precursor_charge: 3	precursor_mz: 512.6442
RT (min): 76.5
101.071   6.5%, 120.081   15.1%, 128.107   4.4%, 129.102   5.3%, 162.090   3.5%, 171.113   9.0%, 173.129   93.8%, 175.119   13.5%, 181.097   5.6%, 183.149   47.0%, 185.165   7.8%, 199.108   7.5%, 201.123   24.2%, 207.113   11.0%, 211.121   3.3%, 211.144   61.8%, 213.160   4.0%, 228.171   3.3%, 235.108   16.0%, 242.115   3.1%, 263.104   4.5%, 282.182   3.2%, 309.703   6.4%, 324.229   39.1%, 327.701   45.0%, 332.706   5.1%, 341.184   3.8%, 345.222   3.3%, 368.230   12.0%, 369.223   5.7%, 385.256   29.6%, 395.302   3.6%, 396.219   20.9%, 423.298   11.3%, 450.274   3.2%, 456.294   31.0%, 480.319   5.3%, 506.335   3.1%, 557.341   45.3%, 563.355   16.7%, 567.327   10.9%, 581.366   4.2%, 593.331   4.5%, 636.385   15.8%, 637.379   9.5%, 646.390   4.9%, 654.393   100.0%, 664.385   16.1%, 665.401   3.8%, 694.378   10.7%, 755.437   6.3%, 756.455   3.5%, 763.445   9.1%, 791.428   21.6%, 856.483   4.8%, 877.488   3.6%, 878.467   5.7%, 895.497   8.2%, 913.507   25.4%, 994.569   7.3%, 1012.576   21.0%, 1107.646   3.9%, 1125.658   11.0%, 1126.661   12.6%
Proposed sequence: TVPIIVGTTPTAPLR
Reliability: almost certain, 99%
Mods: none; Elemental formula: C70H122N18O20; Precursor mass error: +1.6 ppm; Bonds covered: 11 of 14; Species: Toxoplasma gondii; Observed mass: 1534.911 Da
Marked peaks:
101.071   6.5% (none), 120.081   15.1% (none), 128.107   4.4% (none), 129.102   5.3% (none), 162.090   3.5% (none), 171.113   9.0% (internal-TP-CO), 173.129   93.8% (a2), 175.119   13.5% (y1), 181.097   5.6% (internal-TP-H2O), 183.149   47.0% (internal-PI-CO), 185.165   7.8% (internal-IV-CO), 199.108   7.5% (internal-TP), 201.123   24.2% (b2), 207.113   11.0% (none), 211.121   3.3% (none), 211.144   61.8% (internal-PI), 213.160   4.0% (internal-IV), 228.171   3.3% (none), 235.108   16.0% (none), 242.115   3.1% (none), 263.104   4.5% (none), 282.182   3.2% (internal-APL), 309.703   6.4% (none), 324.229   39.1% (internal-PII), 327.701   45.0% (y6^2), 332.706   5.1% (none), 341.184   3.8% (none), 345.222   3.3% (none), 368.230   12.0% (y3-NH3), 369.223   5.7% (y7-H2O^2), 385.256   29.6% (y3), 395.302   3.6% (none), 396.219   20.9% (none), 423.298   11.3% (internal-VPII), 450.274   3.2% (none), 456.294   31.0% (y4), 480.319   5.3% (internal-PIIVG), 506.335   3.1% (b5-H2O), 557.341   45.3% (y5), 563.355   16.7% (none), 567.327   10.9% (none), 581.366   4.2% (internal-PIIVGT), 593.331   4.5% (none), 636.385   15.8% (y6-H2O), 637.379   9.5% (none), 646.390   4.9% (none), 654.393   100.0% (y6), 664.385   16.1% (none), 665.401   3.8% (none), 694.378   10.7% (none), 755.437   6.3% (y7), 756.455   3.5% (none), 763.445   9.1% (none), 791.428   21.6% (none), 856.483   4.8% (y8), 877.488   3.6% (none), 878.467   5.7% (none), 895.497   8.2% (y9-H2O), 913.507   25.4% (y9), 994.569   7.3% (y10-H2O), 1012.576   21.0% (y10), 1107.646   3.9% (y11-H2O), 1125.658   11.0% (y11), 1126.661   12.6% (y11 iso1)

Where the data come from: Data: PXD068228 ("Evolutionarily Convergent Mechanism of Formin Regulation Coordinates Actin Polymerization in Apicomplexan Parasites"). Taxonomy: Toxoplasma gondii ME49. Sample conditions: strain: ME49; extract: in-gel tryptic digest. The proteins underwent trypsin digestion. MS used: Orbitrap Eclipse.